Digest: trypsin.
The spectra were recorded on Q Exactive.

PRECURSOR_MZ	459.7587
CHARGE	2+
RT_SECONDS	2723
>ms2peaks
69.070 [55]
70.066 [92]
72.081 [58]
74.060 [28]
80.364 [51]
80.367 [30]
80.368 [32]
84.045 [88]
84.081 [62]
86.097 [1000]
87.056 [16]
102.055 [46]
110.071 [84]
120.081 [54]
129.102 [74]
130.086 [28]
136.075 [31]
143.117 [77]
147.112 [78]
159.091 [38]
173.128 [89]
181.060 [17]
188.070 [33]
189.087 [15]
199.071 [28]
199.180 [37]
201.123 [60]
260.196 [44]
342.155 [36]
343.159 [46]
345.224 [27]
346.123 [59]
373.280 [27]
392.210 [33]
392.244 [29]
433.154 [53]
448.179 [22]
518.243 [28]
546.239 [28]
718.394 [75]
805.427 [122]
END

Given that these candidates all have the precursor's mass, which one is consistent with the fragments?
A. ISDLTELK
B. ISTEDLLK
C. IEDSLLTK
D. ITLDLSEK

The answer is B, ISTEDLLK.

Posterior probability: 0.98
Ions assigned:
imm(T): 74.060
imm(E-H2O): 84.045
imm(K-NH3): 84.081
imm(L/I): 86.097
imm(E): 102.055
y1-H2O: 129.102
y1-NH3: 130.086
y1: 147.112
a2: 173.128
internal ST: 189.087
b2: 201.123
y2: 260.196
internal TED: 346.123
y3: 373.280
internal STED: 433.154
a5: 518.243
b5: 546.239
y6: 718.394
y7: 805.427